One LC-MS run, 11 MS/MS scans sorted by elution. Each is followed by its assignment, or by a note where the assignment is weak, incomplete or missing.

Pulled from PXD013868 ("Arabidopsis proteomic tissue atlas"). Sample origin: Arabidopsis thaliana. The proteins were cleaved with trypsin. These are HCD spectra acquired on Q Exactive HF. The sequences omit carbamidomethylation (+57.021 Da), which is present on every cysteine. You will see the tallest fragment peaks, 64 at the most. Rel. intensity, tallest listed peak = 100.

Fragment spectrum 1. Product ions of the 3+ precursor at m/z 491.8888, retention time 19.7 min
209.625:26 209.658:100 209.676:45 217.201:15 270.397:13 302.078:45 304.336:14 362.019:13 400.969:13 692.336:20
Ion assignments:
* 692.336 = y6
Proposed peptide: KHEEEETEM(ox)PAK - 60%

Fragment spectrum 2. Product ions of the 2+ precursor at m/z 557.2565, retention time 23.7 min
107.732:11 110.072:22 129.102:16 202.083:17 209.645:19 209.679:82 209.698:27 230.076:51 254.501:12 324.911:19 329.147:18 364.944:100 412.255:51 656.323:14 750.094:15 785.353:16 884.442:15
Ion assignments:
* 412.255 = y4
* 656.323 = y6
* 785.353 = y7
* 884.442 = y8
* 230.076 = b2
* 329.147 = b3
* 129.102 = y1-18
* 202.083 = a2
Proposed peptide: NDVEDEPPAK - 90%
Matched intensity: 39%

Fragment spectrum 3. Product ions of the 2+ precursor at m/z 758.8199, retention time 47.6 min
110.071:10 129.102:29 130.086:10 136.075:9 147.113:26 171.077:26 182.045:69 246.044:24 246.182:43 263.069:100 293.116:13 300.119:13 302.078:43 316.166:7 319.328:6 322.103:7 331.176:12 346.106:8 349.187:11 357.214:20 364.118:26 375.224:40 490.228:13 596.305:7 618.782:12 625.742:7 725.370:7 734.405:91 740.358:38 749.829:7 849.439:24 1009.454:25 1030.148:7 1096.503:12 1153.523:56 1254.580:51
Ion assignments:
* 147.113 = y1
* 246.182 = y2
* 375.224 = y3
* 734.405 = y6
* 849.439 = y7
* 1009.454 = y8
* 1096.503 = y9
* 1153.523 = y10
* 1254.580 = y11
* 263.069 = b2
* 364.118 = b3
* 129.102 = y1-18
* 130.086 = y1-17
* 357.214 = y3-18
* 618.782 = y11-18^2
* 300.119 = b3-64
* 346.106 = b3-18
* 136.075 = Imm-Y
Proposed peptide: DM(ox)TGSCDPYVEVK - 99%
Matched intensity: 66%
Species: Arabidopsis thaliana

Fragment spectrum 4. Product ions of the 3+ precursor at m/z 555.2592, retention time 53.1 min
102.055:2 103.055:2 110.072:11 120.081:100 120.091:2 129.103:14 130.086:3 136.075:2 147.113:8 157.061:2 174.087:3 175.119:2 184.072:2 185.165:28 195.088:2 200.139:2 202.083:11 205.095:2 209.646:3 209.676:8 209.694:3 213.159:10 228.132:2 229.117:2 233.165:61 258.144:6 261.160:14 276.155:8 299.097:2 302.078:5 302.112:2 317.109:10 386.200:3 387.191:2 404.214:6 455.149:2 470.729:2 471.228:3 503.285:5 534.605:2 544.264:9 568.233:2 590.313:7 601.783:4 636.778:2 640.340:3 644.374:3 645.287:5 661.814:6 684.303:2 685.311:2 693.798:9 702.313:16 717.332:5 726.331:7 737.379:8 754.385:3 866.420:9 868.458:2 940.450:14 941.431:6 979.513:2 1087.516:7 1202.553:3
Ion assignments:
* 147.113 = y1
* 276.155 = y2
* 404.214 = y3
* 503.285 = y4
* 640.340 = y5
* 754.385 = y6
* 940.450 = y8
* 470.729 = y8^2
* 1087.516 = y9
* 544.264 = y9^2
* 1202.553 = y10
* 601.783 = y10^2
* 645.287 = y11^2
* 702.313 = y12^2
* 261.160 = b2
* 129.103 = y1-18
* 130.086 = y1-17
* 258.144 = y2-18
* 386.200 = y3-18
* 387.191 = y3-17
* 636.778 = y11-17^2
* 693.798 = y12-17^2
* 233.165 = a2
* 174.087 = internal NS-28
* 184.072 = internal NS-18
* 200.139 = internal LN-28
* 202.083 = internal NS
* 228.132 = internal LN
* 299.097 = internal NSD-18
* 317.109 = internal NSD
* 102.055 = Imm-E
* 110.072 = Imm-H
* 120.081 = Imm-F
Proposed peptide: FLNSDFGENHVQEK - 99%
Matched intensity: 72%
Probably co-isolated: VLEGGDNIEFGEKEK (3+), giving b2 213.159, y5 590.313, b7 685.311, y6 737.379, y7 866.420, y8 979.513

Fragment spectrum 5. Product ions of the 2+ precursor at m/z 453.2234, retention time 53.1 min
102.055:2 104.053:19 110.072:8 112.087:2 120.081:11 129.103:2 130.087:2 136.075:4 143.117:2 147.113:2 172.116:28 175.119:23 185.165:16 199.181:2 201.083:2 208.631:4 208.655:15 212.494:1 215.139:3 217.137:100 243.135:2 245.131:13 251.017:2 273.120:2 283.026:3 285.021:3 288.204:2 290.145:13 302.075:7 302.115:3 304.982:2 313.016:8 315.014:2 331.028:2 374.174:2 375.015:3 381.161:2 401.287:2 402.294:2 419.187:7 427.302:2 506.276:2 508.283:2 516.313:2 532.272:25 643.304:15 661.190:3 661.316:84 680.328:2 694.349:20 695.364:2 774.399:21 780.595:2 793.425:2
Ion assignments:
* 175.119 = y1
* 290.145 = y2
* 419.187 = y3
* 532.272 = y4
* 661.316 = y5
* 774.399 = y6
* 245.131 = b2
* 374.174 = b3
* 273.120 = y2-17
* 643.304 = y5-18
* 217.137 = a2
* 215.139 = internal IE-28
* 243.135 = internal IE
* 102.055 = Imm-E
* 104.053 = Imm-M
* 112.087 = Imm-R-17
Proposed peptide: MIELEDR - 99%
Matched intensity: 65%

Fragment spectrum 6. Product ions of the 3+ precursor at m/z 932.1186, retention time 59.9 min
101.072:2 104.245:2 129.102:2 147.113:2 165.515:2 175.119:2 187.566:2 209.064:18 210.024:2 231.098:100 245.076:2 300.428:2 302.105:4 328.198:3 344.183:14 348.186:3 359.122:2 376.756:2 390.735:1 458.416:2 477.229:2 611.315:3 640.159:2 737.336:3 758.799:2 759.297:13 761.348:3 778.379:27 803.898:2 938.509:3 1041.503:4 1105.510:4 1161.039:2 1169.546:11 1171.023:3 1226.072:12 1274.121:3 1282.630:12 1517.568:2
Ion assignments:
* 231.098 = y2
* 344.183 = y3
* 328.198 = b3
* 938.509 = b10
* 1105.510 = b22^2
* 1169.546 = b23^2
* 1282.630 = b25^2
* 1161.039 = b23-17^2
* 1274.121 = b25-17^2
* 359.122 = internal DNE
* 101.072 = Imm-Q
Proposed peptide: KQAPGSGPSKPTIETEGDADNEQILPD - 60%

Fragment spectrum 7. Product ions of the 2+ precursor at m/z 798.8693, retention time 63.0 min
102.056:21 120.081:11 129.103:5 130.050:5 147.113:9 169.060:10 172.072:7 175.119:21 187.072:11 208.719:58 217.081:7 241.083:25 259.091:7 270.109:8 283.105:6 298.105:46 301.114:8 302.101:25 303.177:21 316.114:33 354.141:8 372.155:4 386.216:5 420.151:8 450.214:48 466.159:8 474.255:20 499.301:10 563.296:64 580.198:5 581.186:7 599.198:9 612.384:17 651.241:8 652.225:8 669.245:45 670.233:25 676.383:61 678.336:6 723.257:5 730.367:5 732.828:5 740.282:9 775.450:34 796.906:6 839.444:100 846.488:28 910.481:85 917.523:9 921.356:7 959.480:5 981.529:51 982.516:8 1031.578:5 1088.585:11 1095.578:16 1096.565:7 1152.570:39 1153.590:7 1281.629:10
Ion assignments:
* 175.119 = y1
* 303.177 = y2
* 450.214 = y3
* 563.296 = y4
* 676.383 = y5
* 839.444 = y6
* 910.481 = y7
* 981.529 = y8
* 1152.570 = y10
* 1281.629 = y11
* 187.072 = b2
* 316.114 = b3
* 921.356 = b9
* 386.216 = y3-64
* 499.301 = y4-64
* 612.384 = y5-64
* 775.450 = y6-64
* 846.488 = y7-64
* 917.523 = y8-64
* 1088.585 = y10-64
* 169.060 = b2-18
* 298.105 = b3-18
* 599.198 = b6-17
* 669.245 = b7-18
* 670.233 = b7-17
* 740.282 = b8-18
* 102.056 = a1
* 172.072 = internal GN
* 241.083 = internal EE-18
* 259.091 = internal EE
* 283.105 = internal EGN-18
* 301.114 = internal EGN
Proposed peptide: EGEEGNAAYILM(ox)QR - 99%
Matched intensity: 76%

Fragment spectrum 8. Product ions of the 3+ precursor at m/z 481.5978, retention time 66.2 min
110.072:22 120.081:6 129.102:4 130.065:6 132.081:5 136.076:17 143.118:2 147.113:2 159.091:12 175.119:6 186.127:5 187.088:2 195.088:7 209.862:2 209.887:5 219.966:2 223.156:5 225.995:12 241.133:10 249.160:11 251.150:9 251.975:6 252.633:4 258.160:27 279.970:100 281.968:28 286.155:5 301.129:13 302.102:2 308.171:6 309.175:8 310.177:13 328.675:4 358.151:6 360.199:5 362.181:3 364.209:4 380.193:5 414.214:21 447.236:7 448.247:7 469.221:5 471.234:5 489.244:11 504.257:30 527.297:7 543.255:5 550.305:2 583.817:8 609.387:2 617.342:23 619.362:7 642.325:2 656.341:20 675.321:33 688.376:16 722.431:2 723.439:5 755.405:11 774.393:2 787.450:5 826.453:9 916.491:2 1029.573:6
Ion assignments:
* 147.113 = y1
* 310.177 = y2
* 447.236 = y3
* 504.257 = y4
* 252.633 = y4^2
* 617.342 = y5
* 309.175 = y5^2
* 688.376 = y6
* 787.450 = y7
* 916.491 = y8
* 1029.573 = y9
* 583.817 = y10^2
* 414.214 = b3
* 527.297 = b4
* 656.341 = b5
* 328.675 = b5^2
* 755.405 = b6
* 826.453 = b7
* 129.102 = y1-18
* 249.160 = a2
* 308.171 = internal LGH
* 358.151 = internal GHY
* 362.181 = internal HLE-18
* 380.193 = internal HLE
* 471.234 = internal LGHY
* 543.255 = internal YHLE
* 110.072 = Imm-H
* 136.076 = Imm-Y
Proposed peptide: LYHLEVALGHYK - 99%
Matched intensity: 44%

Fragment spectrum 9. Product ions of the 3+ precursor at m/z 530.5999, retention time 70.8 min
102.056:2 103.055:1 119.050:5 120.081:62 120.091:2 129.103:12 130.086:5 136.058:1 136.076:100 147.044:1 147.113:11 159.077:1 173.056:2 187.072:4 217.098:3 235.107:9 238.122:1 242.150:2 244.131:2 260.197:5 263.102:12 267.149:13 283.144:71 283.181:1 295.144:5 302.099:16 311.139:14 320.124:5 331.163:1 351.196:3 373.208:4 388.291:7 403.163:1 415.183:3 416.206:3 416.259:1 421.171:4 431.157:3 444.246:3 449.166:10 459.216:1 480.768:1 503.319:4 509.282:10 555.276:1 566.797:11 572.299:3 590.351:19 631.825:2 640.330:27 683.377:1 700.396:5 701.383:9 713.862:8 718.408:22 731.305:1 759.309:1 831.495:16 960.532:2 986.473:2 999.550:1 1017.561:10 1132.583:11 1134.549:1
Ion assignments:
* 147.113 = y1
* 260.197 = y2
* 388.291 = y3
* 503.319 = y4
* 590.351 = y5
* 718.408 = y6
* 831.495 = y7
* 960.532 = y8
* 480.768 = y8^2
* 1017.561 = y9
* 509.282 = y9^2
* 1132.583 = y10
* 566.797 = y10^2
* 640.330 = y11^2
* 713.862 = y12^2
* 311.139 = b2
* 129.103 = y1-18
* 130.086 = y1-17
* 700.396 = y6-18
* 701.383 = y6-17
* 351.196 = y6-17^2
* 999.550 = y9-18
* 283.144 = a2
* 159.077 = internal GE-28
* 173.056 = internal DG
* 187.072 = internal GE
* 235.107 = internal FD-28
* 242.150 = internal IQ
* 244.131 = internal DK
* 263.102 = internal FD
* 267.149 = internal FF-28
* 295.144 = internal FF
* 302.099 = internal DGE
* 320.124 = internal FDG
* 331.163 = internal SDK
* 415.183 = internal DGEI
* 444.246 = internal SDKI
* 449.166 = internal FDGE
* 459.216 = internal QSDK
* 102.056 = Imm-E
* 120.081 = Imm-F
* 136.076 = Imm-Y
Proposed peptide: YFFDGEIQSDKIK - 99%
Matched intensity: 92%

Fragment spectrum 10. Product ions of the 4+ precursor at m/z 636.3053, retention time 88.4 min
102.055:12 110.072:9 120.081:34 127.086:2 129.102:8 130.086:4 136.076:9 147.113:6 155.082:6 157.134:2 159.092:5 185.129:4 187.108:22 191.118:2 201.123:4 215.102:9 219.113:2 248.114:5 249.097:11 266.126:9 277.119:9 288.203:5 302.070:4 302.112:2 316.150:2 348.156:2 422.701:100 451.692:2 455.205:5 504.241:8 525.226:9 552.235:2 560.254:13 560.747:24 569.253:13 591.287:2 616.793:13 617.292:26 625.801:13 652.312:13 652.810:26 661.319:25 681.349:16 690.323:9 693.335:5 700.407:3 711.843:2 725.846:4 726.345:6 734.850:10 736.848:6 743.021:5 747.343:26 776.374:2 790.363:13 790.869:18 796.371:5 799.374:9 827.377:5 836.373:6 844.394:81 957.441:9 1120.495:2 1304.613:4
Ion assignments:
* 681.349 = y6
* 796.371 = y7
* 266.126 = y7^3
* 591.287 = y11^2
* 693.335 = y13^2
* 736.848 = y14^2
* 957.441 = b8
* 1120.495 = b21^2
* 747.343 = b21^3
* 249.097 = b2-18
* 102.055 = Imm-E
* 110.072 = Imm-H
* 120.081 = Imm-F
* 136.076 = Imm-Y
Proposed peptide: HEPTYTDLLSGFGTNIDPSHGQR - 90%
Matched intensity: 21%

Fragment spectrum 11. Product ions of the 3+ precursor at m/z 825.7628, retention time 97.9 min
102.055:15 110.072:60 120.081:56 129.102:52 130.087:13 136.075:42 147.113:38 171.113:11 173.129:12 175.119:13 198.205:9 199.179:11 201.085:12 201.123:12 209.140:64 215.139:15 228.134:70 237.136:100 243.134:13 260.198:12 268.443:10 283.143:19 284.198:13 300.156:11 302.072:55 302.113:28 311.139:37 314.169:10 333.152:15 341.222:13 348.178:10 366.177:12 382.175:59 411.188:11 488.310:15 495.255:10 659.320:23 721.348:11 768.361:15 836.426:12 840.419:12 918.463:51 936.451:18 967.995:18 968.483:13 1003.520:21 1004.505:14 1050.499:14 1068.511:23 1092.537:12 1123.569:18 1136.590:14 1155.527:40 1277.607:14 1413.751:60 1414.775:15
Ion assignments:
* 175.119 = y1
* 768.361 = y6
* 1123.569 = y10
* 840.419 = y15^2
* 918.463 = y17^2
* 967.995 = y18^2
* 1003.520 = y19^2
* 228.134 = b2
* 341.222 = b3
* 1136.590 = b11-17
* 300.156 = internal EAV
* 314.169 = internal LEA
* 102.055 = Imm-E
* 136.075 = Imm-Y
Proposed peptide: LNLEAVGVELDQAGAVKVDEYSR - 90%
Matched intensity: 23%